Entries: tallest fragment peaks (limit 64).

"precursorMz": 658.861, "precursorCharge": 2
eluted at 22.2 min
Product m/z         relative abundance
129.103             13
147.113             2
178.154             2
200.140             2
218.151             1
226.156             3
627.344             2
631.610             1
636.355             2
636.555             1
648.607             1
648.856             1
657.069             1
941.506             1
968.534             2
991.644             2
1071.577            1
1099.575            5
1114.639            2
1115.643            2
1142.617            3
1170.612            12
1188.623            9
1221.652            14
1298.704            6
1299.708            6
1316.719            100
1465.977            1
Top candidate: AMYKRKYSAAK
P(correct): 90%
Close rivals: none
Calculated mass: 1315.7071 Da; Share of listed intensity explained: 73%; Protein match: Large ribosomal subunit protein eL6 (RPL6, Q02878); Species: Homo sapiens; Neutral mass: 1315.707 Da
Assignments: 129.103 (y1-H2O), 147.113 (y1), 200.140 (y2-H2O), 218.151 (y2), 941.506 (b7), 1071.577 (a9), 1099.575 (b9), 1114.639 (y9), 1115.643 (y9 M+1), 1142.617 (a10), 1170.612 (b10), 1316.719 (p)

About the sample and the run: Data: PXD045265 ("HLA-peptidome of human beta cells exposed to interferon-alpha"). Sample organism: Homo sapiens. The sample: strain: ECN90 beta-cell line; material: pancreatic beta cells; treatment: interferon-alpha; fraction: even HPLC fractions pool. These are peptides measured without any protease digest. Spectra from Q Exactive HF.